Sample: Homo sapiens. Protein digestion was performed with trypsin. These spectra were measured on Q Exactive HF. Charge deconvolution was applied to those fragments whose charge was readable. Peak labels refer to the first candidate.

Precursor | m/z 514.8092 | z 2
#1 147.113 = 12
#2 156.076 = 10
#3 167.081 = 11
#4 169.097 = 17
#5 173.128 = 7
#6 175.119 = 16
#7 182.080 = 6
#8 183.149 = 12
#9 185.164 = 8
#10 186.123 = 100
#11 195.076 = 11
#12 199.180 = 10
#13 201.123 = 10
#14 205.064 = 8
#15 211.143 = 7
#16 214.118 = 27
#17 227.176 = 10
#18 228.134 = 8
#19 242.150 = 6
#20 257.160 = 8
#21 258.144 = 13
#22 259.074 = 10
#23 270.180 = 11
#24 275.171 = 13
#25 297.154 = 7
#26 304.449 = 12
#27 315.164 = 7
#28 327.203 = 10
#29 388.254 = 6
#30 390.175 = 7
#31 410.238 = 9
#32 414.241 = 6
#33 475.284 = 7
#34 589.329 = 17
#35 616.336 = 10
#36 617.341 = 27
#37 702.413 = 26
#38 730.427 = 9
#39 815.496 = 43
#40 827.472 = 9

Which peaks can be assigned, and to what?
[(147.113, "y1"), (275.171, "y2"), (388.254, "y3"), (475.284, "y4"), (589.329, "y5"), (702.413, "y6"), (815.496, "y7"), (214.118, "b2"), (327.203, "b3"), (257.160, "y2-H2O"), (258.144, "y2-NH3"), (186.123, "a2"), (173.128, "SL-CO internal"), (199.180, "LL-CO internal"), (201.123, "SL internal"), (227.176, "LL internal"), (228.134, "LN internal"), (242.150, "LQ internal"), (297.154, "LNS-H2O internal"), (315.164, "LNS internal")]

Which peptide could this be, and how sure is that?
NVLLNSLQK
Certainty: firm
Alternative assignments: -

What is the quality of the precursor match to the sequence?
Using the theoretical m/z of 514.8086, one obtains an error of +1.2 ppm.

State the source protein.
Biorientation of chromosomes in cell division protein 1-like 1 (BOD1L1, Q8NFC6), residues 2463 to 2471.

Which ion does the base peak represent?
m/z 186.123 corresponds to a2, i.e. the first 2 residues (NV), charge 1+, minus CO.